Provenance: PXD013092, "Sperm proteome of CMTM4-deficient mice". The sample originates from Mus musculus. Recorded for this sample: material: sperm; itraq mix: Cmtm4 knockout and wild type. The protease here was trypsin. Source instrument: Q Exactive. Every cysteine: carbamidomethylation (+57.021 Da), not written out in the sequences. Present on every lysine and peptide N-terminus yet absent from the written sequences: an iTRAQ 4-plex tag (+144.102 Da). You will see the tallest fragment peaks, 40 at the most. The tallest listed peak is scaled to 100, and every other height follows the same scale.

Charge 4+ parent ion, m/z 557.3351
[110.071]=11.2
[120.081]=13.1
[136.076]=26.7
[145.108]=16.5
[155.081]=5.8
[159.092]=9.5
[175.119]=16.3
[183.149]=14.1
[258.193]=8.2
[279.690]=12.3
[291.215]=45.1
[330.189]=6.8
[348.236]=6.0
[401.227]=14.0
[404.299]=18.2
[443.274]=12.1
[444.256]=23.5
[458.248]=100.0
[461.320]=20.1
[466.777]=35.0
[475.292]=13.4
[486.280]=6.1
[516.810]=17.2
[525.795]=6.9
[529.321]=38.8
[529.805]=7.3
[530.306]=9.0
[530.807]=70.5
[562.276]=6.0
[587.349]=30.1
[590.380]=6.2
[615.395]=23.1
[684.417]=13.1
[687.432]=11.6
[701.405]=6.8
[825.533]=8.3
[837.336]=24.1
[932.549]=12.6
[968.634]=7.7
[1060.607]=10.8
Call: KMGLVDQLVEPLGPGIK
Probability correct: 0.99
Molecular formula: C93[13C]9H176N23[15N]3O26S; Precursor error: -3.1 ppm; Bond coverage: 9 of 16; Protein match: Trifunctional enzyme subunit alpha, mitochondrial (Hadha, Q8BMS1); Organism: Mus musculus; Observed mass: 2225.311 Da; Residues the ladder does not order: K1-D6, V9-E10, P11-L12
Fragment matches: b7++ (530.807); y1 (291.215); b6++ (466.777); b8++ (587.349); y5 (615.395); y3 (461.320); y2 (404.299); tag ion (145.108); b6 (932.549); y4++ (279.690); b7 (1060.607); y7 (825.533); b10++ (701.405)